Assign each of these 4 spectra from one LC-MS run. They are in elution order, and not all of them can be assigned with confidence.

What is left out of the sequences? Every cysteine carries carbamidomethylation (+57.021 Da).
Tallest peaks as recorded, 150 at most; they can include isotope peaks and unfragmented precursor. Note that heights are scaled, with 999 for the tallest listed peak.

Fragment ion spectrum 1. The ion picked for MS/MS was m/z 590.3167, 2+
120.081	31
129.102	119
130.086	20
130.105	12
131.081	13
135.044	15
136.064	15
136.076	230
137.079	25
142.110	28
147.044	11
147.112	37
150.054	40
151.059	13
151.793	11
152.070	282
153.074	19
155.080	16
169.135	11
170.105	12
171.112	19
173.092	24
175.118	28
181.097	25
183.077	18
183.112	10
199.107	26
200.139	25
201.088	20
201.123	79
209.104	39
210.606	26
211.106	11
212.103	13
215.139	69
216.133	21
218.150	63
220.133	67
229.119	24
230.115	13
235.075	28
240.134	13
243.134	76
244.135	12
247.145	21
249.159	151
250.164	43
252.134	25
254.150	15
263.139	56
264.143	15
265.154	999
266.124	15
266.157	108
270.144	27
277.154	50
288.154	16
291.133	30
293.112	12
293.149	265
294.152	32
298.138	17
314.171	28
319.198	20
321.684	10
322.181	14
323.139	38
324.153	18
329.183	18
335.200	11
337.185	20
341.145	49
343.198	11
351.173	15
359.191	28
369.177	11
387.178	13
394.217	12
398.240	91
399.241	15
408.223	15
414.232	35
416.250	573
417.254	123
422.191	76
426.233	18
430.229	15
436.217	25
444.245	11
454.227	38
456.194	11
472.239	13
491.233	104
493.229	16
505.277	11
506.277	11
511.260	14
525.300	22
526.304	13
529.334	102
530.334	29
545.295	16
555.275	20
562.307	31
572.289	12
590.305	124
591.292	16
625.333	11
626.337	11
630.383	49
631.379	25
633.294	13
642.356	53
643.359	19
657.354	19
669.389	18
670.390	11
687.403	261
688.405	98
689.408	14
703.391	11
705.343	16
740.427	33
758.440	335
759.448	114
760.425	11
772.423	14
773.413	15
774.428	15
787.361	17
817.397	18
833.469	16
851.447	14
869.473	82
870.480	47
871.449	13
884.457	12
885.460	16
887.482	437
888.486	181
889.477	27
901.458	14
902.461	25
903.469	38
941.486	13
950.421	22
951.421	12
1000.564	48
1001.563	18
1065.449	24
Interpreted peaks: nothing assigned
Rank 1: unknown
Neutral mass: 1178.619 Da

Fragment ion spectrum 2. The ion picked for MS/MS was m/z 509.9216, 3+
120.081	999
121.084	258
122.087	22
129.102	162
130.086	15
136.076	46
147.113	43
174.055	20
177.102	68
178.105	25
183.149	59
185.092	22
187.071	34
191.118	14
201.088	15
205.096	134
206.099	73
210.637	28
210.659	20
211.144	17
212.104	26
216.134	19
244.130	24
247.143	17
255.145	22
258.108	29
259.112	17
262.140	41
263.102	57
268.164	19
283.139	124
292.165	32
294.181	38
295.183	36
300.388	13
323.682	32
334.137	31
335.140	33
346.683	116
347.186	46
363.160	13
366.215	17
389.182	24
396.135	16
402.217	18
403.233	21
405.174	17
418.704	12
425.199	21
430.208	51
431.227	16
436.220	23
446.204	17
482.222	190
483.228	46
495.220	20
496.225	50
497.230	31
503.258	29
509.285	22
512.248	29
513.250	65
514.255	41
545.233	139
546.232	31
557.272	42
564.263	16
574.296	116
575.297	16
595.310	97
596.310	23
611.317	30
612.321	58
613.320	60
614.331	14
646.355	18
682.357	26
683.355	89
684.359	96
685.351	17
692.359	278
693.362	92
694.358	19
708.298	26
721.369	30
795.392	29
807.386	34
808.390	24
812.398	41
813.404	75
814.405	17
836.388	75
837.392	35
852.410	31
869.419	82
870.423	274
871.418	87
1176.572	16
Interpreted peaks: [(147.113, "y1 +K"), (262.140, "y2 +S(+27.99)"), (425.199, "y3 +Y"), (482.222, "y4 +G"), (595.310, "y5 +L"), (692.359, "y6 +P"), (346.683, "y6(2+)"), (807.386, "y7 +D"), (513.250, "y9(2+) +AF"), (292.165, "b2 +KY"), (503.258, "b5 +PGG"), (574.296, "b6 +A"), (721.369, "b7 +F"), (836.388, "b8 +D"), (418.704, "b8(2+)"), (129.102, "y1-H2O"), (130.086, "y1-NH3"), (244.130, "y2-H2O"), (557.272, "b6-NH3"), (183.149, "int(PL-CO)"), (211.144, "int(PL)"), (212.104, "int(PGG)"), (263.102, "int(FD)"), (268.164, "int(PLG)"), (283.139, "int(PGGA)"), (334.137, "int(AFD)"), (430.208, "int(PGGAF)"), (431.227, "int(PLGY)"), (545.233, "int(PGGAFD)"), (120.081, "Imm-F"), (136.076, "Imm-Y"), (121.084, "Imm-F 13C"), (122.087, "Imm-F 13C2"), (347.186, "y6(2+) 13C"), (483.228, "y4 13C"), (546.232, "int(PGGAFD) 13C"), (575.297, "b6 13C"), (596.310, "y5 13C"), (693.362, "y6 13C"), (808.390, "y7 13C"), (837.392, "b8 13C")]
Rank 1: KYPGGAFDPLGYS(+27.99)K (prob. 90%)
Matched intensity: 62%
Bond coverage: 10 of 13
Species: Arabidopsis thaliana
Neutral mass: 1526.743 Da

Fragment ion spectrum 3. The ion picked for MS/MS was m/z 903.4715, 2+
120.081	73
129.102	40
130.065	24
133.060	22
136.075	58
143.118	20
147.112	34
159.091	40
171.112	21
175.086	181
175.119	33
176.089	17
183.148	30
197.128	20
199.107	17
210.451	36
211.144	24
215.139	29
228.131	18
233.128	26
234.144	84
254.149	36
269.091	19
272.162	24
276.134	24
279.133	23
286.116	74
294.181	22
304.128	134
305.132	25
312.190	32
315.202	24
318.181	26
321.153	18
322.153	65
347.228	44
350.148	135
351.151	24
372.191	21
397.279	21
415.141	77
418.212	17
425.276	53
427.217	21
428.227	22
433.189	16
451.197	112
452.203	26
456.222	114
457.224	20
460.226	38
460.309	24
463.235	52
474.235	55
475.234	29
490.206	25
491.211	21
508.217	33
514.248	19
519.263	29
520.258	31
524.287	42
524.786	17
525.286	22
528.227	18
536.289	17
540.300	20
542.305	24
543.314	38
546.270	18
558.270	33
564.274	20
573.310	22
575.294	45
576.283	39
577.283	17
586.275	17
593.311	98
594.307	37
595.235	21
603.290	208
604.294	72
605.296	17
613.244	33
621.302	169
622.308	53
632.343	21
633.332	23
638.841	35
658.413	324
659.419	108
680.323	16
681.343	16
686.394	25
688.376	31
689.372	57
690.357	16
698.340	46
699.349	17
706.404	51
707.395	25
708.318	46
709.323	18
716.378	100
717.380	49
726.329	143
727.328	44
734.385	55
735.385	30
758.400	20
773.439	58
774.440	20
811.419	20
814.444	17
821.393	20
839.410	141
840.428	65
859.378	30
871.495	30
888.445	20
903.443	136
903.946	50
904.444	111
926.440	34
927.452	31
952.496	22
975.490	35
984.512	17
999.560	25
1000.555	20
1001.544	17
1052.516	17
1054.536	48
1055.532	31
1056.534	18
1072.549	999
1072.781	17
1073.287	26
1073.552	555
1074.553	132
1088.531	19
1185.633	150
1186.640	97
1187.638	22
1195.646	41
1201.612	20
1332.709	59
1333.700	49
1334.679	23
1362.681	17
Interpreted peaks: [(147.112, "y1 +K"), (234.144, "y2 +S"), (347.228, "y3 +I"), (460.309, "y4 +L"), (658.413, "y6 +PT"), (773.439, "y7 +D"), (975.490, "y9 +SD"), (1072.549, "y10 +P"), (1185.633, "y11 +I"), (1332.709, "y12 +F"), (171.112, "b2 +GL"), (272.162, "b3 +T"), (474.235, "b4 +W(+15.99)"), (621.302, "b5 +F"), (734.385, "b6 +I"), (129.102, "y1-H2O"), (1054.536, "y10-H2O"), (254.149, "b3-H2O"), (456.222, "b4-H2O"), (603.290, "b5-H2O"), (716.378, "b6-H2O"), (143.118, "a2"), (183.148, "int(IP-CO)"), (197.128, "int(LT-H2O)"), (199.107, "int(PT)"), (211.144, "int(IP)"), (215.139, "int(LT)"), (276.134, "int(TW(+15.99)-CO)"), (286.116, "int(TW(+15.99)-H2O)"), (294.181, "int(PTL-H2O)"), (304.128, "int(TW(+15.99))"), (312.190, "int(PTL)"), (322.153, "int(W(+15.99)F-CO)"), (350.148, "int(W(+15.99)F)"), (415.141, "int(PSDD)"), (425.276, "int(PTLI)"), (427.217, "int(DPTL)"), (433.189, "int(TW(+15.99)F-H2O)"), (451.197, "int(TW(+15.99)F)"), (463.235, "int(W(+15.99)FI)"), (613.244, "int(PSDDPT)"), (120.081, "Imm-F"), (159.091, "Imm-W"), (305.132, "int(TW(+15.99)) 13C"), (351.151, "int(W(+15.99)F) 13C"), (452.203, "int(TW(+15.99)F) 13C"), (457.224, "b4-H2O 13C"), (475.234, "b4 13C"), (604.294, "b5-H2O 13C"), (605.296, "b5-H2O 13C2"), (622.308, "b5 13C"), (659.419, "y6 13C"), (717.380, "b6-H2O 13C"), (735.385, "b6 13C"), (774.440, "y7 13C"), (1055.532, "y10-H2O 13C"), (1056.534, "y10-H2O 13C2"), (1073.552, "y10 13C"), (1074.553, "y10 13C2"), (1186.640, "y11 13C"), (1187.638, "y11 13C2")]
Rank 1: GLTW(+15.99)FIPSDDPTLISK (prob. 90%)
Matched intensity: 63%
Bond coverage: 12 of 15
Neutral mass: 1804.928 Da

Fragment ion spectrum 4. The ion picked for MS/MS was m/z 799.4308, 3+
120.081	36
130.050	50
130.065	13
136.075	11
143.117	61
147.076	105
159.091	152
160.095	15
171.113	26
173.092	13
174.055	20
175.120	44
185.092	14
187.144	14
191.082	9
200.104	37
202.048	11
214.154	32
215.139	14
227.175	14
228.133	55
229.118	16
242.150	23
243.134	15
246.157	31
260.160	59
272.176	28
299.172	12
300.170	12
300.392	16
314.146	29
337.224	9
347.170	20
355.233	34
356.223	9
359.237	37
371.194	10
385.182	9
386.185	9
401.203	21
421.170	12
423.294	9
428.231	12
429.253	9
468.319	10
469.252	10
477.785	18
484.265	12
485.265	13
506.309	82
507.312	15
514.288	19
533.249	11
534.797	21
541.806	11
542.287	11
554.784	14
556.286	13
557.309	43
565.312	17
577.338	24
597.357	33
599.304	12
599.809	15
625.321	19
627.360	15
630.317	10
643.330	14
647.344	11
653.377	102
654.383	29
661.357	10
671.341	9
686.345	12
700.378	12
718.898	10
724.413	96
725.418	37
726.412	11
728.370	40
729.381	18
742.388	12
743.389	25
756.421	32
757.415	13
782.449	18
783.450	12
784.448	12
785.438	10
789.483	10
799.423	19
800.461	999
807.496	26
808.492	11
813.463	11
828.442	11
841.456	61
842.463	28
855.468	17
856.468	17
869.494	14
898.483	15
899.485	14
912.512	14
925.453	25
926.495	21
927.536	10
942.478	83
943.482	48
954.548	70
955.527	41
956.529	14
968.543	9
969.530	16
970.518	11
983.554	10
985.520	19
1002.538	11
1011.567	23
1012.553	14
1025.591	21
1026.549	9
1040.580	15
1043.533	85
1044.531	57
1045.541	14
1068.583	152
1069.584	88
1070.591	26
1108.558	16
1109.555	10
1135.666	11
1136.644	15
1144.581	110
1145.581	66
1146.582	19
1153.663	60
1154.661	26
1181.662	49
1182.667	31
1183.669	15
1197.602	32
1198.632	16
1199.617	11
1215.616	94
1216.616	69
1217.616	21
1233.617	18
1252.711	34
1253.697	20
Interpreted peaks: [(175.120, "y1 +R"), (246.157, "y2 +A"), (359.237, "y3 +L"), (506.309, "y4 +F"), (653.377, "y5 +F"), (724.413, "y6 +A"), (942.478, "y7 +W(+31.99)"), (1043.533, "y8 +T"), (1144.581, "y9 +T"), (1215.616, "y10 +A"), (171.113, "b2 +AV"), (228.133, "b3 +G"), (565.312, "b6 +VTH"), (728.370, "b7 +Y"), (841.456, "b8 +L"), (954.548, "b9 +L"), (1011.567, "b10 +G"), (1068.583, "b11 +G"), (534.797, "b11(2+)"), (1181.662, "b12 +I"), (1252.711, "b13 +A"), (925.453, "y7-NH3"), (1197.602, "y10-H2O"), (599.304, "y10-H2O(2+)"), (599.809, "y10-NH3(2+)"), (1026.549, "y18-H2O(2+)"), (718.898, "b15-H2O(2+)"), (143.117, "a2"), (700.378, "a7"), (813.463, "a8"), (173.092, "int(AT)"), (227.175, "int(LL)"), (242.150, "int(GIA)"), (299.172, "int(GGIA)"), (421.170, "int(TTW(+31.99))"), (120.081, "Imm-F"), (136.075, "Imm-Y"), (159.091, "Imm-W"), (160.095, "Imm-W 13C"), (507.312, "y4 13C"), (654.383, "y5 13C"), (725.418, "y6 13C"), (842.463, "b8 13C"), (943.482, "y7 13C"), (1044.531, "y8 13C"), (1045.541, "y8 13C2"), (1069.584, "b11 13C"), (1070.591, "b11 13C2"), (1145.581, "y9 13C"), (1146.582, "y9 13C2"), (1182.667, "b12 13C"), (1183.669, "b12 13C2"), (1216.616, "y10 13C"), (1217.616, "y10 13C2")]
Rank 1: AVGVTHYLLGGIATTW(+31.99)AFFLAR (prob. 90%)
Matched intensity: 46%
Bond coverage: 18 of 21
Neutral mass: 2395.271 Da

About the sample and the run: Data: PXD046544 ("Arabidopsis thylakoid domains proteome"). The sample comes from Arabidopsis thaliana. Sample conditions: strain: Col-0; genotype: wild type; material: thylakoid stroma lamellae fraction. Protein cleavage by trypsin. Spectra from Q Exactive, fragmentation method HCD.